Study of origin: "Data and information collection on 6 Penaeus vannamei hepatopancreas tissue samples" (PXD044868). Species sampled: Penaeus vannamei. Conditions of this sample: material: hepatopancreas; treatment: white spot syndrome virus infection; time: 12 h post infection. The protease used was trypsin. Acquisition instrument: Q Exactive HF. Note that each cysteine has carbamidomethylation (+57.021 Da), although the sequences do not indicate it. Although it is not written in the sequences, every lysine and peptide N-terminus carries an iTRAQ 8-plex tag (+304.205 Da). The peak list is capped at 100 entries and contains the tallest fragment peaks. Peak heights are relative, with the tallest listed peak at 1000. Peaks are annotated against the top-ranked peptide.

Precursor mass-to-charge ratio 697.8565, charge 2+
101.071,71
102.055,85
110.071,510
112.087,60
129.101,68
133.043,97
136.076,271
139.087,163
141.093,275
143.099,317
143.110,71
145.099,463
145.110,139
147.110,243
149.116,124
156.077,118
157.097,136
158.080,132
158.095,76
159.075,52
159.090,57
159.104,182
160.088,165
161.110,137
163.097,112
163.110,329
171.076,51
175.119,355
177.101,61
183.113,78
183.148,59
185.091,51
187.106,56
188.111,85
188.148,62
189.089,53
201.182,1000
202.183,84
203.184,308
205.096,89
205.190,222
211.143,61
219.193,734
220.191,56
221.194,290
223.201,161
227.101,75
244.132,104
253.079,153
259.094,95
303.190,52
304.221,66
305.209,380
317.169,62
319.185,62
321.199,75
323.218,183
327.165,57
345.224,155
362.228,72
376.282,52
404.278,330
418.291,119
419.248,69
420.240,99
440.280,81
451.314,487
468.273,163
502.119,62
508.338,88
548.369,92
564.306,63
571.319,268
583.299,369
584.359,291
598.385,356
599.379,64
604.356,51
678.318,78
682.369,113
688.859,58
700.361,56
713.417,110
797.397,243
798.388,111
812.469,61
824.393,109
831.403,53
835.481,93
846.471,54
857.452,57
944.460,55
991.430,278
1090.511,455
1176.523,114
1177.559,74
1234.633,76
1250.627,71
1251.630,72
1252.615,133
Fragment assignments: 175.119 y1 +R, 345.224 y3 +IG, 571.319 y5 +PE, 700.361 y6 +E, 831.403 y7 +M, 991.430 y8 +C, 404.278 b1 +V, 564.306 b2 +C, 824.393 b4 +ME, 158.095 y1-NH3, 376.282 a1, 688.859 prec-H2O^2, 102.055 imm(E), 112.087 imm(R-NH3), 133.043 imm(C(cam))
Possible identities:
1. VCMEPEIGR [90%]
Modifications: only the fixed ones
Formula: C51[13C]7H99N16[15N]O18S2
Monoisotopic mass: 1393.7001 Da
Precursor error: -1.2 ppm
Observed mass: 1393.698 Da